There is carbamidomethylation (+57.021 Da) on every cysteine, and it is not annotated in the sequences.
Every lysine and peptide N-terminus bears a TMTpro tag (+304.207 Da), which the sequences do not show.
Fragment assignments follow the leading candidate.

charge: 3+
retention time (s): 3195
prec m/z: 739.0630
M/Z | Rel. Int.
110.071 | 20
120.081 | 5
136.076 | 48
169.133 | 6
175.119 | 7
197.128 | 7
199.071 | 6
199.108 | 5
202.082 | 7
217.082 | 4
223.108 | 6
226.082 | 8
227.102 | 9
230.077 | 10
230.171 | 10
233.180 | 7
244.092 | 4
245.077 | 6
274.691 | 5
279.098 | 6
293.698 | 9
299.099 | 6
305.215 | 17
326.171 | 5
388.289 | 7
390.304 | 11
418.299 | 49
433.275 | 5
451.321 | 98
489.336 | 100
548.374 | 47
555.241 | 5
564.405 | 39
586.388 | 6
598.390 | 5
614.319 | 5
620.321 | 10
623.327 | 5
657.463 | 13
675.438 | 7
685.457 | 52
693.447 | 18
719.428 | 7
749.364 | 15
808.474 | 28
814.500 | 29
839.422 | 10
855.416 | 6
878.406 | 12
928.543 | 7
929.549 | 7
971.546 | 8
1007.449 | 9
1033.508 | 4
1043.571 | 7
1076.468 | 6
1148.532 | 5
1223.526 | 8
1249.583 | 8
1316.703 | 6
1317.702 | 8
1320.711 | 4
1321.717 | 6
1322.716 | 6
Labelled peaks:
y1 +K 451.321
y2 +L 564.405
y3 +E 693.447
y4 +D 808.474
y5 +Y 971.546
b1 +I 418.299
b2 +A 489.336
b3 +P 586.388
b4 +V 685.457
b5 +E 814.500
b6 +N 928.543
b7 +D 1043.571
y3-H2O 675.438
y12-NH3(2+) 855.416
a1 390.304
a4 657.463
PV-CO internal 169.133
PV internal 197.128
NS internal 202.082
DE-CO internal 217.082
EN-H2O internal 226.082
ND internal 230.077
EN internal 244.092
DE internal 245.077
YD internal 279.098
PVE internal 326.171
PVEND internal 555.241
imm Y 136.076
tag ion 305.215
b6 isotope 929.549
Top candidate: IAPVENDNSYDELK
Reliability: almost certain
Mass error: +0.3 ppm | Intensity explained: 68% | Bond coverage: 12 of 13 | Protein's organism: Homo sapiens | Precursor neutral mass: 2214.167 Da | Order not fixed by the main ion series: N8-S9

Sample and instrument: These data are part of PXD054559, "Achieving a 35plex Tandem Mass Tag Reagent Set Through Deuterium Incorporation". The sample analysed here came from Homo sapiens. Conditions of this sample: material: cells. Proteolysis was carried out with trypsin. Peptides were fragmented with HCD.